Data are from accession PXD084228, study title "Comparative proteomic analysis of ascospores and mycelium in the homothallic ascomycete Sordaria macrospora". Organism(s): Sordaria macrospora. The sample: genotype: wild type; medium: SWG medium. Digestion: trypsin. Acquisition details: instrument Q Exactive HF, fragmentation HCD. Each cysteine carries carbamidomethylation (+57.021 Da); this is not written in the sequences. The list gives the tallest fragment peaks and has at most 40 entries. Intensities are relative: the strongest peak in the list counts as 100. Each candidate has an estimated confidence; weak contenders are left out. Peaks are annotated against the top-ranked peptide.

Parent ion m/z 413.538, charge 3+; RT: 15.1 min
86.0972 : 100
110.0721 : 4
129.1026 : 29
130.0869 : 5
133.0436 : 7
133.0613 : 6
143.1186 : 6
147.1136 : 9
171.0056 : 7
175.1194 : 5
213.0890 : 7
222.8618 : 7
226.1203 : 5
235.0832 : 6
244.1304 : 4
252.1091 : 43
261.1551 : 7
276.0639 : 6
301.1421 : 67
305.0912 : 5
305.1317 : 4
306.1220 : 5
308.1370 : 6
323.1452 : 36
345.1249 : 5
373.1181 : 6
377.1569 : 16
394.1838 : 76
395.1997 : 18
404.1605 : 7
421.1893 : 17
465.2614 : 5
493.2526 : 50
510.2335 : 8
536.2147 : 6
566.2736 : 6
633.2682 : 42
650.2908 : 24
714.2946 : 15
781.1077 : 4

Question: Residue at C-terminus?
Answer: It is lysine (K).

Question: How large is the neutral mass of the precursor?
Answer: By the relation M = (m/z − 1.00728) × 3, M is 1237.592 Da.

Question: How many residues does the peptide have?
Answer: 11 amino acid residues.

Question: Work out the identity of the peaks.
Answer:
m/z 147.1136: y1
m/z 261.1551: y2
m/z 421.1893: y3
m/z 536.2147: y4
m/z 633.2682: y5
m/z 252.1091: b2
m/z 323.1452: b3
m/z 394.1838: b4
m/z 493.2526: b5
m/z 129.1026: y1-H2O
m/z 130.0869: y1-NH3
m/z 244.1304: y2-NH3
m/z 404.1605: y3-NH3
m/z 235.0832: b2-NH3
m/z 305.1317: b3-H2O
m/z 306.1220: b3-NH3
m/z 377.1569: b4-NH3
m/z 213.0890: int(PD)
m/z 276.0639: int(DC)
m/z 373.1181: int(PDC)
m/z 86.0972: imm. L/I
m/z 110.0721: imm. H
m/z 133.0436: imm. C(cam)

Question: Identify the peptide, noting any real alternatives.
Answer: NHAAVLPDCNK
Probability: 99%